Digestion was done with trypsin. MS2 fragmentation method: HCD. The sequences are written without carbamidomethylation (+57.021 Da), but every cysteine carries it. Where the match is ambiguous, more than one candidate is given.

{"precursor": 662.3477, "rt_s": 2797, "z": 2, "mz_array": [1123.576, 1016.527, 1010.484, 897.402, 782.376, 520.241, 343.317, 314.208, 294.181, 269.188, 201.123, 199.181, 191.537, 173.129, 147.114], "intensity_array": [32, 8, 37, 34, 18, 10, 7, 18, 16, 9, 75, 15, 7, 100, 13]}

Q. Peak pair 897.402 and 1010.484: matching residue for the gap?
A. The residue matching the gap of 113.082 is leucine or isoleucine (L/I), residue mass 113.084.

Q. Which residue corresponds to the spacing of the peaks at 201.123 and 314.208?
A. The gap equals 113.085 and corresponds to leucine or isoleucine (L/I), which has a residue mass of 113.084.

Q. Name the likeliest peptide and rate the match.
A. SLLLDMLEDFK, probability 99%

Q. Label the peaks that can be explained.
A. y(1) = 147.114 | a(2) = 173.129 | b(2) = 201.123 | y(2) = 294.181 | b(3) = 314.208 | y(4)-H2O = 520.241 | y(6) = 782.376 | y(7) = 897.402 | y(8) = 1010.484 | y(9) = 1123.576

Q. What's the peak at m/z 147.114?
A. At m/z 147.114: y(1), corresponding to the last residue (K), charge 1+.

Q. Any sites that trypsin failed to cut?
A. There are none.